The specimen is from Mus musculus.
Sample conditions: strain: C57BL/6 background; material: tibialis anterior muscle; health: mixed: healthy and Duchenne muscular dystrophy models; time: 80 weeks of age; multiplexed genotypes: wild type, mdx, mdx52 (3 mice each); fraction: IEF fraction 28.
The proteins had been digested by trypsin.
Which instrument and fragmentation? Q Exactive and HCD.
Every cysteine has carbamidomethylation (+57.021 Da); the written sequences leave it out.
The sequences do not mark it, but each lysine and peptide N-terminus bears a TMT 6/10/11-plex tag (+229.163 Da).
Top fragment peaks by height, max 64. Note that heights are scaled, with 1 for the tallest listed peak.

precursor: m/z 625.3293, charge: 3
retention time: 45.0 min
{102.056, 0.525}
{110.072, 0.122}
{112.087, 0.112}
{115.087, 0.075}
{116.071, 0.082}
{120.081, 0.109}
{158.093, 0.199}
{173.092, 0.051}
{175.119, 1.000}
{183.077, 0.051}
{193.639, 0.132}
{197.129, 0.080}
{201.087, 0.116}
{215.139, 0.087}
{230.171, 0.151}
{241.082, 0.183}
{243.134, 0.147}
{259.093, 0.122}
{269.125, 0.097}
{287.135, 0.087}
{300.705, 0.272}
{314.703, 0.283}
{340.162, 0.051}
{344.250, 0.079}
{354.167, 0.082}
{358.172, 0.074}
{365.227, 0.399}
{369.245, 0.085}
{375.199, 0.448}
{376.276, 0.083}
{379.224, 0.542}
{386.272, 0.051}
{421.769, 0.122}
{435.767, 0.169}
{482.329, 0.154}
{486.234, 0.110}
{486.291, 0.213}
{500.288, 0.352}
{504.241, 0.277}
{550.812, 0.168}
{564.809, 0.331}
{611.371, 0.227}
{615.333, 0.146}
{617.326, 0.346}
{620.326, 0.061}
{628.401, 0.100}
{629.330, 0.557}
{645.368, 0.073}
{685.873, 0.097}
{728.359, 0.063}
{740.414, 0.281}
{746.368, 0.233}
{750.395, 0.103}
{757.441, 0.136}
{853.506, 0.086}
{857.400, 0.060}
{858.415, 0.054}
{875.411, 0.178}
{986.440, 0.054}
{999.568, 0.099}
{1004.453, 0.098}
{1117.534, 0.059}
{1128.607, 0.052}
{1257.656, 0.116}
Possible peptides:
* RIEELEEEIEAER | possible, 50%
* RIEELEEELEAER | possible, 50%
Mass alone cannot separate the I and L versions.
Observed mass: 1872.966 Da
Assigned peaks for the first candidate:
m/z 102.056: E immonium
m/z 112.087: R-NH3 immonium
m/z 158.093: y1-NH3
m/z 173.092: internal-EA-CO
m/z 175.119: y1
m/z 183.077: internal-EA-H2O
m/z 193.639: b1++
m/z 201.087: internal-EA
m/z 215.139: internal-IE-CO
m/z 230.171: cleaved tag
m/z 241.082: internal-EE-H2O
m/z 243.134: internal-IE
m/z 259.093: internal-EE
m/z 287.135: y2-NH3
m/z 314.703: b3++
m/z 358.172: y3-NH3
m/z 375.199: y3
m/z 379.224: b4++
m/z 386.272: b1
m/z 435.767: b5++
m/z 482.329: b2-NH3
m/z 486.234: y4-H2O
m/z 500.288: b6++
m/z 504.241: y4
m/z 564.809: b7++
m/z 611.371: b3-NH3
m/z 617.326: y5
m/z 620.326: b8-H2O++
m/z 628.401: b3
m/z 629.330: b8++
m/z 685.873: b9++
m/z 728.359: y6-H2O
m/z 740.414: b4-NH3
m/z 746.368: y6
m/z 750.395: b10++
m/z 757.441: b4
m/z 853.506: b5-NH3
m/z 857.400: y7-H2O
m/z 875.411: y7
m/z 986.440: y8-H2O
m/z 999.568: b6
m/z 1004.453: y8
m/z 1117.534: y9
m/z 1128.607: b7
m/z 1257.656: b8